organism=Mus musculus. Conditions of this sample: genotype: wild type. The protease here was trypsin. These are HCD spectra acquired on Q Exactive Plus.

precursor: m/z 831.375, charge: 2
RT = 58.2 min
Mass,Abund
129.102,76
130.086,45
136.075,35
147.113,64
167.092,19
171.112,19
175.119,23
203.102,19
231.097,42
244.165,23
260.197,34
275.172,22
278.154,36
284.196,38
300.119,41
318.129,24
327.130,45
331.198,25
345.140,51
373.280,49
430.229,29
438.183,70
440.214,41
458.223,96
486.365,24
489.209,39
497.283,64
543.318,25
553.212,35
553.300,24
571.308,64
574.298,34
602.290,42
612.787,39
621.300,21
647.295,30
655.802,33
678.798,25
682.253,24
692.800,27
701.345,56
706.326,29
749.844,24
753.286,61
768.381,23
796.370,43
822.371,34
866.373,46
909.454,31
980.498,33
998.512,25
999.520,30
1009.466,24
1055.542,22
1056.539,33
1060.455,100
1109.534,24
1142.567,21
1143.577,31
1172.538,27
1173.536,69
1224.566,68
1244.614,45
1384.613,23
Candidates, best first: {"YSTHLH[+57.0215]LAEDC[+57.0215]MK": "90%"}
Theoretical neutral mass: 1660.7338 Da
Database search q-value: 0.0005
Protein match: Syntaxin-binding protein 1 (Stxbp1, O08599)
Order taken from the database: none
Peaks accounted for: {"y1+": 147.113, "y2+": 278.154, "y3+": 438.183, "y4+": 553.212, "y5+": 682.253, "y6+": 753.286, "y7+": 866.373, "y8+": 1060.455, "y9+": 1173.536, "y10++": 655.802, "y11++": 706.326, "y12++": 749.844, "b4+": 489.209, "b5+": 602.290, "b6+": 796.370, "b7+": 909.454, "b8+": 980.498, "b9+": 1109.534, "b10+": 1224.566, "b10++": 612.787, "b11++": 692.800, "y1-H2O+": 129.102, "y1-NH3+": 130.086, "y10-NH3++": 647.295, "a5+": 574.298, "a6+": 768.381, "prec-H2O++": 822.371, "immonium Y": 136.075}